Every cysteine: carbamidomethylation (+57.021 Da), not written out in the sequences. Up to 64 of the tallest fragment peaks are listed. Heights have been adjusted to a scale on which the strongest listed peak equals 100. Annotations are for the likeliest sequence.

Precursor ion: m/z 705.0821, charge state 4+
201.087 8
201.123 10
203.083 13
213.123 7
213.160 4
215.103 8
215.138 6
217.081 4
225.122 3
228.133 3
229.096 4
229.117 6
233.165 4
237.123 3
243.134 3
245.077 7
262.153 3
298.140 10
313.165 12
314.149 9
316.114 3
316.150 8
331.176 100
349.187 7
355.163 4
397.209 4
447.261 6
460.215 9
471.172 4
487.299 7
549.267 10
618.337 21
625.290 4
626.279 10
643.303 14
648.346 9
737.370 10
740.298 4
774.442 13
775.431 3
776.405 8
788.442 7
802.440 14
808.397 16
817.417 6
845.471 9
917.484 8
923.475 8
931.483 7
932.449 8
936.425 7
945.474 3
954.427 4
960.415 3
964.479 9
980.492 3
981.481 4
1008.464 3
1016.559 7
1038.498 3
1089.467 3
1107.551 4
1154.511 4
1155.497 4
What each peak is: {"349.187": "y2", "549.267": "y4", "1107.551": "y10", "808.397": "y15 2+", "215.103": "b2", "316.150": "b3", "643.303": "b6", "960.415": "b9", "1089.467": "b10", "331.176": "y2-H2O", "460.215": "y3-H2O", "817.417": "y7-NH3", "298.140": "b3-H2O", "397.209": "b4-H2O", "625.290": "b6-H2O", "626.279": "b6-NH3", "316.114": "internal ADE"}
Match: VDTVNNMADELINSGHSDAATIAEW[Oxidation]K (40%); or other (60%)
Measured neutral mass: 2816.299 Da

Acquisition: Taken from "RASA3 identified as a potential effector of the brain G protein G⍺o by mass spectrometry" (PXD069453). organism=Mus musculus. Whole brain lysate pretreated with GDP or GTPγS; anti-Gαo or control IgG crosslinked-bead IP; short SDS-PAGE gel plug, in-gel trypsin digestion; nanoACQUITY UPLC C18, Q Exactive Plus DDA HCD. Experimental condition: material: whole brain lysate immunoprecipitate; treatment: anti-Gαo IP, GTPγS; dose: 100 µM nucleotide; extract: gel plug in-gel tryptic digest. The sample was digested using trypsin. Instrument of acquisition: Q Exactive Plus.